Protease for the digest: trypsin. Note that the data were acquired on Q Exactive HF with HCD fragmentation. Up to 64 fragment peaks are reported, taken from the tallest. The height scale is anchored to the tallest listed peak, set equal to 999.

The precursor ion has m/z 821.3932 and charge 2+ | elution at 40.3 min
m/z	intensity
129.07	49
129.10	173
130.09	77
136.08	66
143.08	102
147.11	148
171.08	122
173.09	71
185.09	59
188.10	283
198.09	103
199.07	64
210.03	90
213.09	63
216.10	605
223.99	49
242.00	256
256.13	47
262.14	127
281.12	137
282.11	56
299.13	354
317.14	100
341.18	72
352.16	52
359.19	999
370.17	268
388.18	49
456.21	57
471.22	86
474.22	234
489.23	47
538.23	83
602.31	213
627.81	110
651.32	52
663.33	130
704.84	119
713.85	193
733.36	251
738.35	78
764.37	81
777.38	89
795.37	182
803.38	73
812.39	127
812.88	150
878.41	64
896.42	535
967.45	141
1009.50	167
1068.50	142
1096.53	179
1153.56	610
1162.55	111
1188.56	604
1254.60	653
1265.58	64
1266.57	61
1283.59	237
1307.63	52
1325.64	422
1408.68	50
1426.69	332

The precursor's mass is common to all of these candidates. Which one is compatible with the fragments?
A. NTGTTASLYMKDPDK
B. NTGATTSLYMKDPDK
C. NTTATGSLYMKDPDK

C (NTTATGSLYMKDPDK).

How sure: high, 99%
Ions assigned: 147.11 = y1 | 262.14 = y2 | 359.19 = y3 | 474.22 = y4 | 602.31 = y5 | 733.36 = y6 | 896.42 = y7 | 1009.50 = y8 | 1096.53 = y9 | 1153.56 = y10 | 1254.60 = y11 | 627.81 = y11 2+ | 1325.64 = y12 | 1426.69 = y13 | 713.85 = y13 2+ | 764.37 = y14 2+ | 216.10 = b2 | 317.14 = b3 | 388.18 = b4 | 489.23 = b5 | 1283.59 = b12 | 129.10 = y1-H2O | 130.09 = y1-NH3 | 341.18 = y3-H2O | 456.21 = y4-H2O | 878.41 = y7-H2O | 1307.63 = y12-H2O | 1408.68 = y13-H2O | 704.84 = y13-H2O 2+ | 198.09 = b2-H2O | 199.07 = b2-NH3 | 299.13 = b3-H2O | 370.17 = b4-H2O | 471.22 = b5-H2O | 1265.58 = b12-H2O | 1266.57 = b12-NH3 | 188.10 = a2 | 812.39 = precursor-H2O 2+ | 812.88 = precursor-NH3 2+ | 173.09 = int(TA) | 185.09 = int(DP-CO) | 213.09 = int(DP) | 538.23 = int(YMKD) | 136.08 = imm. Y